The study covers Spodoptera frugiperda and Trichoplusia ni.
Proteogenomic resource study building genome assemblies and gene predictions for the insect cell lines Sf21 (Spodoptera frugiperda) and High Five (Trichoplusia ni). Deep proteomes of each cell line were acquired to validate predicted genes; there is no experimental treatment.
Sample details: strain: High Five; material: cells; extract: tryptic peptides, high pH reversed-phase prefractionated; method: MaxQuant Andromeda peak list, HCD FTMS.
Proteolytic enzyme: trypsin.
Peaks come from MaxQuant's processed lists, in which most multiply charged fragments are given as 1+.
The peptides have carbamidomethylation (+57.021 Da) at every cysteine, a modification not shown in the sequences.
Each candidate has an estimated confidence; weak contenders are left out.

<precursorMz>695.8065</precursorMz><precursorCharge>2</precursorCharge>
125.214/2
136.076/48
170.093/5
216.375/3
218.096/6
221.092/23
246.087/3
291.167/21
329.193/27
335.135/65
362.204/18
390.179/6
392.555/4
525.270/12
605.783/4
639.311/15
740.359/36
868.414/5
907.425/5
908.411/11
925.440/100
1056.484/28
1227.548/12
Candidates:
1. YGNMGQTNYAGSK, near certain
Mods: none | Calculated mass: 1389.5983 Da | Precursor mass error: +0.1 ppm | Backbone bonds with an ion: 10 of 12 | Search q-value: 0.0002 | Source protein: (3R)-3-hydroxyacyl-CoA dehydrogenase (LOC113494539, A0A7E5VKA9) | Species: Trichoplusia ni | Precursor neutral mass: 1389.598 Da | Stretches of unproven order: G11-K13
Identified fragments: 925.440: y9, 335.135: b3, 136.076: immonium Y, 740.359: y7, 1056.484: y10, 221.092: b2, 291.167: y3, 362.204: y4, 639.311: y6, 1227.548: y12, 525.270: y5, 908.411: y9-NH3, 907.425: y9-H2O, 868.414: y8